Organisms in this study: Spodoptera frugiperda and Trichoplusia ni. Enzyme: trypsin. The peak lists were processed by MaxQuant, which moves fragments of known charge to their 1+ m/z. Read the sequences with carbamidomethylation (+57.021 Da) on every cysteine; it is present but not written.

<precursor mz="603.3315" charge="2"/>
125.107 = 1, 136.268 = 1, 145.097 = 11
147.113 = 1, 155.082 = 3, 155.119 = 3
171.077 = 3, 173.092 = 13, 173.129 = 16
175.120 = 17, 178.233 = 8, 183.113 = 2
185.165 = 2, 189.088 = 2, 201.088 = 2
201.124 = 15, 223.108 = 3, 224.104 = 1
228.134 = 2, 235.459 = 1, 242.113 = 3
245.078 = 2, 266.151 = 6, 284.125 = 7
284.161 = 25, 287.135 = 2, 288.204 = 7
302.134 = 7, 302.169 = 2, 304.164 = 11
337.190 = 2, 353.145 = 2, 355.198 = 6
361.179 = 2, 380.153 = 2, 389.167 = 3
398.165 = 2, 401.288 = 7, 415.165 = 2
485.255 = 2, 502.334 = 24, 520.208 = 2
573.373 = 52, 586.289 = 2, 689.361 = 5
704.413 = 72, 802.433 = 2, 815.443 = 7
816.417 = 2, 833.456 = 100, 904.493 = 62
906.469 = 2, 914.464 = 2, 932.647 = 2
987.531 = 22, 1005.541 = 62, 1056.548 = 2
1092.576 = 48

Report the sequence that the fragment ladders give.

For the precursor at m/z 603.3315 in charge state 2+, the neutral mass is 1204.648 Da.

Start at 19.018 (water plus a proton) and follow the y series from the C-terminus:
y1 175.120: +156.102 = R
y2 288.204: +113.084 = L/I
y3 401.288: +113.084 = L/I
y4 502.334: +101.046 = T
y5 573.373: +71.039 = A
y6 704.413: +131.040 = M
y7 833.456: +129.043 = E
y8 904.493: +71.037 = A
y9 1005.541: +101.048 = T
y10 1092.576: +87.035 = S
MH+ exceeds the last y ion by 113.08, corresponding to L/I

Stepping through the b ions from the N-terminus, beginning from a proton (1.007):
b2 201.124: +200.117 = a gap that fits L/I + S, or T + V (order open)
b3 302.169: +101.045 = T

The sequence assigned to this spectrum is LSTAEMATLLR, and its computed mass is 1204.649 Da. Telling L from I takes more than these masses.

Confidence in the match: near certain
Fragment assignments: [(145.097, "int. TA-CO"), (155.082, "int. TA-H2O"), (171.077, "int. ST-H2O"), (173.092, "int. TA"), (173.129, "a2+"), (175.120, "y1+"), (183.113, "b2-H2O+"), (189.088, "int. ST"), (201.088, "int. AE"), (201.124, "b2+"), (284.125, "int. TAE-H2O"), (284.161, "b3-H2O+"), (288.204, "y2+"), (302.134, "int. TAE"), (302.169, "b3+"), (355.198, "b4-H2O+"), (389.167, "int. STAE"), (401.288, "y3+"), (502.334, "y4+"), (573.373, "y5+"), (704.413, "y6+"), (815.443, "y7-H2O+"), (833.456, "y7+"), (904.493, "y8+"), (987.531, "y9-H2O+"), (1005.541, "y9+"), (1092.576, "y10+")]